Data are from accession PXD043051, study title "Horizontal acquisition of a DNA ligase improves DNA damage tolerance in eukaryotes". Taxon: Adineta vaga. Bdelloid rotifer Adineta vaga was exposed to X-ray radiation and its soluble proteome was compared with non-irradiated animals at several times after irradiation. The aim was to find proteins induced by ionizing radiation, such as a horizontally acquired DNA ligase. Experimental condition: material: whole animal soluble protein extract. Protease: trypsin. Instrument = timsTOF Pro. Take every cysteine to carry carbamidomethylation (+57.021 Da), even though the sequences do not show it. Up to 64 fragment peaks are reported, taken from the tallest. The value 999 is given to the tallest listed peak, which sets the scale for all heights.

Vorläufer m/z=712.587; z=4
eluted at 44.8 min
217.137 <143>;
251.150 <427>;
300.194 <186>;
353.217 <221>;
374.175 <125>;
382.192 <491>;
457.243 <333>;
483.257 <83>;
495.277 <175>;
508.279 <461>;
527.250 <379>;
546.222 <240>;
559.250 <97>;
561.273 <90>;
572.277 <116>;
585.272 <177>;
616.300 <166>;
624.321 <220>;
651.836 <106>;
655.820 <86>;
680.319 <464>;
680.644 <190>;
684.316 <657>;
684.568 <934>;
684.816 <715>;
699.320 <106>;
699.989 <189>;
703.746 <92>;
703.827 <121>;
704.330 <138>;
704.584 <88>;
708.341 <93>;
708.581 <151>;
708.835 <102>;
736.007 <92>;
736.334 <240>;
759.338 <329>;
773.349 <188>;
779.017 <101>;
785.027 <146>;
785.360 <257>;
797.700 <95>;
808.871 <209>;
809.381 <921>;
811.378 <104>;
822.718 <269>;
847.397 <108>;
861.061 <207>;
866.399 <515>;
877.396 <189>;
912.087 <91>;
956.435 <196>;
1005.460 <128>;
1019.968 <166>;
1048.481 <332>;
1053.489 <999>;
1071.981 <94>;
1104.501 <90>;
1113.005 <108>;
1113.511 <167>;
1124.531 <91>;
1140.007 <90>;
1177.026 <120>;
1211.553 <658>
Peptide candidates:
1. LHMLEQGPSTHVSCNREEGLDFYK (prob. 99%)
Mods: only the fixed ones | Molecular formula: C122H187N35O40S2 | Monoisotopic mass: 2846.3116 Da | Bonds covered: 13 of 23 | Residues the ladder does not order: P8-T10, S13-E18, G19-L20, F22-K24
Peak identities: 251.150 (b2); 374.175 (int(MLE)); 382.192 (b3); 457.243 (y3); 495.277 (b4); 572.277 (y4); 585.272 (y14+++); 616.300 (b11++); 624.321 (b5); 680.319 (y17+++); 684.316 (y23++++); 684.568 (y23++++ 13C); 684.816 (y23++++ 13C2); 699.320 (y18+++); 708.341 (prec-NH3++++); 759.338 (y12++); 785.027 (y20+++); 785.360 (y20+++ 13C); 797.700 (b21+++); 808.871 (y13++); 822.718 (y21+++); 866.399 (y22+++); 877.396 (y14++); 912.087 (y23+++); 1019.968 (y17++); 1048.481 (y18++); 1053.489 (b18++); 1177.026 (y20++)
Likely co-fragmented peptide: IVSAPFEGDPTYK (2+, m/z 712.36): 300.194 (b3); 508.279 (y4); 956.435 (y8); 1124.531 (y10); 1211.553 (y11)